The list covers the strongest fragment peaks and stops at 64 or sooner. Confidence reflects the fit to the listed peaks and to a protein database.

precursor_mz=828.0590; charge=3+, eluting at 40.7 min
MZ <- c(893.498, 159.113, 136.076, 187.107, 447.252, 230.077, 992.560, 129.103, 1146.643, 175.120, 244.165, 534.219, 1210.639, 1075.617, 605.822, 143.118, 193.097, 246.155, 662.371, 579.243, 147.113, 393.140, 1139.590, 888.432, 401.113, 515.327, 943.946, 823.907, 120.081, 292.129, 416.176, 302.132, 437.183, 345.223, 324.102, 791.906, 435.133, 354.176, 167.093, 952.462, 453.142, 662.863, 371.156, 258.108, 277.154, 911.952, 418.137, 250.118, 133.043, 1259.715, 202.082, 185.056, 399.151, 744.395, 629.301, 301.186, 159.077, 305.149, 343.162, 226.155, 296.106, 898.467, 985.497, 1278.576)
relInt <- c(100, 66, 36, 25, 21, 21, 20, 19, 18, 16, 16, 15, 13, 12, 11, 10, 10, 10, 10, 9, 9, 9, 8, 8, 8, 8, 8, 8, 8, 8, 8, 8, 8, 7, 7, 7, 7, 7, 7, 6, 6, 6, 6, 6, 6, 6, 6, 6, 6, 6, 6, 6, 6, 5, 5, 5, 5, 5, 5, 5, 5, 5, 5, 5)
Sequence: SVDNYQEC(cam)YLAM(ox)VPSH(cam)AVVAR (likely)
Precursor neutral mass: 2481.155 Da
Peak annotations:
175.120 y1
246.155 y2
345.223 y3
515.327 y5
893.498 y8
447.252 y8^2
992.560 y9
1139.590 y10
1210.639 y11
605.822 y11^2
662.371 y12^2
823.907 y14^2
888.432 y15^2
952.462 y16^2
187.107 b2
302.132 b3
416.176 b4
579.243 b5
1146.643 y11-CH4SO
1259.715 y12-CH4SO
791.906 y14-CH4SO^2
943.946 y16-NH3^2
399.151 b4-NH3
159.113 a2
202.082 internal DN-CO
230.077 internal DN
258.108 internal QE
277.154 internal YL
292.129 internal YQ
296.106 internal C(cam)Y-CO
324.102 internal C(cam)Y
393.140 internal DNY
418.137 internal QEC(cam)
435.133 internal EC(cam)Y-H2O
437.183 internal C(cam)YL
453.142 internal EC(cam)Y
133.043 imm C(cam)
136.076 imm Y

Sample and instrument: The proteins had been digested by trypsin. Acquired on Q Exactive HF with HCD.